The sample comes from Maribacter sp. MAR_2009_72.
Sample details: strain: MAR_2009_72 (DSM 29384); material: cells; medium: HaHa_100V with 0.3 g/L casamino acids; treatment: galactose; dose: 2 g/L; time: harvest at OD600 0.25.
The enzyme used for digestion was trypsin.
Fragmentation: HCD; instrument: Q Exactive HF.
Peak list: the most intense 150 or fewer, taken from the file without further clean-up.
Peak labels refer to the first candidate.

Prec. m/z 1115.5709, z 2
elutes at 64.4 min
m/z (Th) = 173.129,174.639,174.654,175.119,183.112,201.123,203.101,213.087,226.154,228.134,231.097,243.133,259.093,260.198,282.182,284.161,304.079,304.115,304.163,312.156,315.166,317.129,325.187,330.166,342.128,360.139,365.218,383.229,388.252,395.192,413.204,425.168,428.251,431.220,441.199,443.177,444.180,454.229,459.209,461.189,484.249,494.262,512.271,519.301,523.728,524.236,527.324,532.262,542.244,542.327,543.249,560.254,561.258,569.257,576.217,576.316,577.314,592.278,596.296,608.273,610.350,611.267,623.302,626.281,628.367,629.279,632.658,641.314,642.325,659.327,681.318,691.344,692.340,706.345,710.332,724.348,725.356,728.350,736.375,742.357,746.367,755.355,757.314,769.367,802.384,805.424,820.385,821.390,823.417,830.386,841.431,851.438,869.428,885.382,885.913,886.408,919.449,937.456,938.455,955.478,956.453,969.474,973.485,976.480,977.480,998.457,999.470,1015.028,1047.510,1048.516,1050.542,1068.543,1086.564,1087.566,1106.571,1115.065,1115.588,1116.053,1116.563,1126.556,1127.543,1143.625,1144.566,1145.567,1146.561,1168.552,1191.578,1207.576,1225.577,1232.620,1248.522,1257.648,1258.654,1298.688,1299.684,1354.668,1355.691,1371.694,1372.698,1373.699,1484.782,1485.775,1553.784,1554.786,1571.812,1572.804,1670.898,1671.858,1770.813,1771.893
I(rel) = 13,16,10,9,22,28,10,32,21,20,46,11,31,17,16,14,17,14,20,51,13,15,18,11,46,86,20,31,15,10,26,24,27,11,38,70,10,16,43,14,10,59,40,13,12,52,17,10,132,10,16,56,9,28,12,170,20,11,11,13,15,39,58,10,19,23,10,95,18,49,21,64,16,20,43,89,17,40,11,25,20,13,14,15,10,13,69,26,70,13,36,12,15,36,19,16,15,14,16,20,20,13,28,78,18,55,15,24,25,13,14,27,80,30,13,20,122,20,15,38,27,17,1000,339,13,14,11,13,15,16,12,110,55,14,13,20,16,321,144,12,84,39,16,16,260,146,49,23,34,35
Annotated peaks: 173.129 = a2+ | 183.112 = b2-H2O+ | 201.123 = b2+ | 203.101 = int(TE-CO) | 213.087 = int(TE-H2O) | 228.134 = int(IN) | 231.097 = int(TE) | 259.093 = int(EE) | 260.198 = y2+ | 282.182 = int(IPA) | 312.156 = b3-H2O+ | 315.166 = int(SIN) | 317.129 = int(GMQ) | 325.187 = int(NIP) | 330.166 = b3+ | 342.128 = int(TEE-H2O) | 360.139 = int(TEE) | 388.252 = y3+ | 428.251 = int(SINI) | 441.199 = b4-H2O+ | 454.229 = int(PAGVE) | 459.209 = b4+ | 461.189 = int(TEET) | 519.301 = y4+ | 532.262 = a5+ | 542.244 = b5-H2O+ | 543.249 = b5-H2O+ M+1 | 560.254 = b5+ | 561.258 = b5+ M+1 | 569.257 = int(PAGVED) | 576.316 = y5+ | 577.314 = y5+ M+1 | 641.314 = b6-H2O+ | 659.327 = b6+ | 691.344 = y6+ | 728.350 = b7-H2O+ | 746.367 = b7+ | 802.384 = y7-H2O+ | 820.385 = y7+ | 821.390 = y7+ M+1 | 841.431 = b8-H2O+ | 919.449 = y8+ | 955.478 = b9-H2O+ | 956.453 = b9-NH3+ | 973.485 = b9+ | 976.480 = y9+ | 977.480 = y9+ M+1 | 1047.510 = y10+ | 1048.516 = y10+ M+1 | 1068.543 = b10-H2O+ | 1086.564 = b10+ | 1087.566 = b10+ M+1 | 1106.571 = prec-H2O++ | 1126.556 = y11-H2O+ | 1127.543 = y11-NH3+ | 1144.566 = y11+ | 1145.567 = y11+ M+1 | 1146.561 = y11+ M+2 | 1257.648 = y12+ | 1258.654 = y12+ M+1 | 1354.668 = y13-NH3+ | 1371.694 = y13+ | 1372.698 = y13+ M+1 | 1373.699 = y13+ M+2 | 1484.782 = y14+ | 1485.775 = y14+ M+1 | 1553.784 = y15-H2O+ | 1554.786 = y15-H2O+ M+1 | 1571.812 = y15+ | 1572.804 = y15+ M+1 | 1670.898 = y16+ | 1771.893 = y17+
ID: VTEETVSINIPAGVEDGMQLK [99%]
Elemental formula: C95H160N24O35S; Theoretical neutral mass: 2229.1199 Da; Precursor mass error: +3.3 ppm; Explained intensity: 72%; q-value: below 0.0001; Residues whose order the peaks leave open: V1-T2, L20-K21